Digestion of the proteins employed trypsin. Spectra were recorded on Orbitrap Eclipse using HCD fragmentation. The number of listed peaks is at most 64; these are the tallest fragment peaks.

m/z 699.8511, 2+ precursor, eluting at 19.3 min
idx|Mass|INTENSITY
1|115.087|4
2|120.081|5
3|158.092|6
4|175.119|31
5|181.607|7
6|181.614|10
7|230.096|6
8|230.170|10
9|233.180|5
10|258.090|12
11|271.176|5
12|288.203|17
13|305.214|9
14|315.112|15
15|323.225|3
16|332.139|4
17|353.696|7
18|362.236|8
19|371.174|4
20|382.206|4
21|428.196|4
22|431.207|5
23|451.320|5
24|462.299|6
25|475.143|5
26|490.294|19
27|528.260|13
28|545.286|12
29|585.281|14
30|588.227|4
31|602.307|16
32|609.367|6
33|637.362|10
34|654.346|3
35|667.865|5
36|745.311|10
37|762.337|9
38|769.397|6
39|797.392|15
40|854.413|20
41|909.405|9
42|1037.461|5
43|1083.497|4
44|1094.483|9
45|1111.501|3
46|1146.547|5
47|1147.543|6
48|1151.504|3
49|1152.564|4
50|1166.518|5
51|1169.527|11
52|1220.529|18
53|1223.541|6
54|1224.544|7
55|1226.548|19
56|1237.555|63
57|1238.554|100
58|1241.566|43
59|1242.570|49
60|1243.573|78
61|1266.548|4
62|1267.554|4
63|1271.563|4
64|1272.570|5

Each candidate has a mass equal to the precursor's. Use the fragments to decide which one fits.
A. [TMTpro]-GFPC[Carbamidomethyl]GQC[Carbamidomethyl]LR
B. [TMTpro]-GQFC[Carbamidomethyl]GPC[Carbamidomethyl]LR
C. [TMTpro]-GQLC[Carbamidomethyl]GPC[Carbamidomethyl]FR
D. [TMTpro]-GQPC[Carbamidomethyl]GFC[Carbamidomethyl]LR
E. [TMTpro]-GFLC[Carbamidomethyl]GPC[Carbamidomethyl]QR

Chosen: B ([TMTpro]-GQFC[Carbamidomethyl]GPC[Carbamidomethyl]LR). Matched b and y ions per candidate: 5 for A, 13 for B, 5 for C, 7 for D and 3 for E.

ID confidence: 99%
Ion assignments: y(1) at 175.119; y(2) at 288.203; y(4) at 545.286; y(5) at 602.307; y(6) at 762.337; y(7) at 909.405; y(8) at 1037.461; b(1) at 362.236; b(2) at 490.294; b(3) at 637.362; b(4) at 797.392; b(5) at 854.413; b(7) at 1111.501; y(1)-NH3 at 158.092; y(2)-NH3 at 271.176; y(3)-NH3 at 431.207; y(4)-NH3 at 528.260; y(5)-NH3 at 585.281; y(6)-NH3 at 745.311; a(2) at 462.299; a(3) at 609.367; a(4) at 769.397; a(7) at 1083.497; int(C[Carbamidomethyl]GP) at 315.112; int(PC[Carbamidomethyl]L) at 371.174; int(GPC[Carbamidomethyl]L) at 428.196; int(C[Carbamidomethyl]GPC[Carbamidomethyl]) at 475.143; F immonium at 120.081; tag ion at 305.214